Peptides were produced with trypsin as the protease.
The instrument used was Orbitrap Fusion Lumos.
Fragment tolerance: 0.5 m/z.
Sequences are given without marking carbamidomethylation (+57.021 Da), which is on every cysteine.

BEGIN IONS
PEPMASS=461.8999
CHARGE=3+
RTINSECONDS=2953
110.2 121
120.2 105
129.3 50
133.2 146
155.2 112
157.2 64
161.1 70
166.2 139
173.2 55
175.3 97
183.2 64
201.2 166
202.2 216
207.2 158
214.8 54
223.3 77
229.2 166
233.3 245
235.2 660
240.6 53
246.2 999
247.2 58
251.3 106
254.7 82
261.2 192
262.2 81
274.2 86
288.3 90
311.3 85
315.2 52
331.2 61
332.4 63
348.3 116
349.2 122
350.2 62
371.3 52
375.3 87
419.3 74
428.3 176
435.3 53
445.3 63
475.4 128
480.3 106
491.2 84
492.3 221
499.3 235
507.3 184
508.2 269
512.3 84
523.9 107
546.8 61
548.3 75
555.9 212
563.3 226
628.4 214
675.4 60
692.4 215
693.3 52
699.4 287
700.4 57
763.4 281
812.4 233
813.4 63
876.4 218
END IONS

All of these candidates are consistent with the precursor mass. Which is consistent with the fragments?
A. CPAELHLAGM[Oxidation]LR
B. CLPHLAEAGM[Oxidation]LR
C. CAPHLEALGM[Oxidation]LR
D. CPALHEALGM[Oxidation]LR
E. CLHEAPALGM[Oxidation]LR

Result: B, CLPHLAEAGM[Oxidation]LR. Tally of matched b and y ions: 9 for A, 18 for B, 8 for C, 8 for D and 9 for E.

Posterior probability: 0.99
Fragment ions:
- a2, 246.2
- y7, 763.4
- b4, 508.2
- y5, 563.3
- y4, 492.3
- y8, 876.4
- y6 or b6, 692.4
- y10^2, 555.9
- y9^2, 507.3
- b9^2, 475.4
- immonium H, 110.2
- y2, 288.3
- b2, 274.2
- b5^2, 311.3
- b4^2, 254.7
- y1-H2O, 157.2
- y10-H2O^2, 546.8
- y6-NH3, 675.4
- y3, 435.3
- b3, 371.3